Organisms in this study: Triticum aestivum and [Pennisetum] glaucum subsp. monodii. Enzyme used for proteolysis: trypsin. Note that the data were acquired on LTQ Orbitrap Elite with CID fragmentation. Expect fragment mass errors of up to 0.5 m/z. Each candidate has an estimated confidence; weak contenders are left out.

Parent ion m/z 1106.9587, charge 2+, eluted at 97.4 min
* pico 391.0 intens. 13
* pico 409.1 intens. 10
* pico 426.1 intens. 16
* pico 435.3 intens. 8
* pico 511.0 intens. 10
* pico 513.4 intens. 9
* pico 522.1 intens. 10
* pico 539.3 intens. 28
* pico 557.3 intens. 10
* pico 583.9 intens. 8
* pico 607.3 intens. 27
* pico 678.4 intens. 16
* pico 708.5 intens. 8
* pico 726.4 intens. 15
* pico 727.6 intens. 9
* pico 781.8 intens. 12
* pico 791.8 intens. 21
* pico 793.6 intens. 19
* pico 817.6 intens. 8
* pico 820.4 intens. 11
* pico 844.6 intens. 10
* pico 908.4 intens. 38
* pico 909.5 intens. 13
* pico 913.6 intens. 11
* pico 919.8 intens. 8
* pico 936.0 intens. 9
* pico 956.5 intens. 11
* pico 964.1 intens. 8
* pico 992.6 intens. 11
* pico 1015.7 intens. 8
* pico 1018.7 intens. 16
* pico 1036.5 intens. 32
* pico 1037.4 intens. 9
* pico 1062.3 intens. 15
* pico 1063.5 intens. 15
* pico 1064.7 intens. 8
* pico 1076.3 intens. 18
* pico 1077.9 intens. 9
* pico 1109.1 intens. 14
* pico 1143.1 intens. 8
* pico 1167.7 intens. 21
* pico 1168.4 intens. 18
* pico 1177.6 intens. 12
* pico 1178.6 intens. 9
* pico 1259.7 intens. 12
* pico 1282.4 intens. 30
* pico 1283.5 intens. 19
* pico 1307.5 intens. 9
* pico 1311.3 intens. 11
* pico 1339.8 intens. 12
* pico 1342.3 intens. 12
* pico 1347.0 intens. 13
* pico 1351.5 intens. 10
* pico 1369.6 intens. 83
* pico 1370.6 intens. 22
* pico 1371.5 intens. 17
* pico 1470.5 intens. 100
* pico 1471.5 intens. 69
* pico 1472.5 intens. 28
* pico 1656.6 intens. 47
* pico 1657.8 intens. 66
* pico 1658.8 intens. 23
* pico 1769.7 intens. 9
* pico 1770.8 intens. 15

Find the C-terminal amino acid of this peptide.
That is arginine (R).

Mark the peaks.
435.3 is y3, 607.3 is y5, 678.4 is y6, 793.6 is y7, 908.4 is y8, 1036.5 is y9, 1167.7 is y10, 1282.4 is y11, 1369.6 is y12, 1470.5 is y13, 1656.6 is y14, 1769.7 is y15, 936.0 is y16++, 992.6 is y17++, 557.3 is b5, 844.6 is b7, 1177.6 is b10, 1351.5 is y12-H2O, 426.1 is b4-H2O, 539.3 is b5-H2O, 726.4 is b6-NH3, 913.6 is b8-H2O, 909.5 is y8 isotope, 1037.4 is y9 isotope, 1178.6 is b10 isotope, 1283.5 is y11 isotope, 1370.6 is y12 isotope, 1471.5 is y13 isotope

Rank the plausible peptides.
DNLTLWTSDMQDDAGDEMR
ID confidence: secure

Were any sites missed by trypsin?
No, none.

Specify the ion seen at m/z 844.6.
The ion at m/z 844.6 is b7, corresponding to the first 7 residues (DNLTLWT), charge 1+.